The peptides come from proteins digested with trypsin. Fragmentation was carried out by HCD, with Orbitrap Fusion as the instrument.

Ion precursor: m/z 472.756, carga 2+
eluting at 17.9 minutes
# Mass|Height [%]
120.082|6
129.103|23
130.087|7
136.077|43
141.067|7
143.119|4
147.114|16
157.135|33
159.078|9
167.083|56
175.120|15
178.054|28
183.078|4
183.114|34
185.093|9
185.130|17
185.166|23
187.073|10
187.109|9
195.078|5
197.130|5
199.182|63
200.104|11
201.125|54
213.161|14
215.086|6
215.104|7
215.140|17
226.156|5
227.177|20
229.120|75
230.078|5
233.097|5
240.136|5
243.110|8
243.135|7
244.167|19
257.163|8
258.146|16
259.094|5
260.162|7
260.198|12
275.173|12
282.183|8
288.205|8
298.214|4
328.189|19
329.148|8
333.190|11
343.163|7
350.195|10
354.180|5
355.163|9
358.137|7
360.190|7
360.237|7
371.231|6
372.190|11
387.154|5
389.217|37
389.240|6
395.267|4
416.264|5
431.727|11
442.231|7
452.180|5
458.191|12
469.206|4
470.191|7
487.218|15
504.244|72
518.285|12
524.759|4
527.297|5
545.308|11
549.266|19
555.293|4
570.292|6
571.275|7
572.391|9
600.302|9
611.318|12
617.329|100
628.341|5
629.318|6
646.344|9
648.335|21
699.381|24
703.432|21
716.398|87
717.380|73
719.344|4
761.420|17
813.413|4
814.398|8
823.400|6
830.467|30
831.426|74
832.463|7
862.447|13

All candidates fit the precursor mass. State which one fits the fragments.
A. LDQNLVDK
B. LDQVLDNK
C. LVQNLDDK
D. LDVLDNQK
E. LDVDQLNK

Choice D, LDVLDNQK.

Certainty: firm
Fragment ions: y_1-H2O (129.103), y_1-NH3 (130.087), y_1 (147.114), a_2 (201.125), b_2 (229.120), y_2-H2O (257.163), y_2-NH3 (258.146), y_2 (275.173), b_3 (328.189), LDN internal (343.163), DNQ internal (358.137), y_3-NH3 (372.190), y_3 (389.217), VLDN internal (442.231), y_4-NH3 (487.218), y_4 (504.244), y_5-NH3 (600.302), y_5 (617.329), y_6 (716.398), y_7-H2O (813.413), y_7-NH3 (814.398), y_7 (831.426)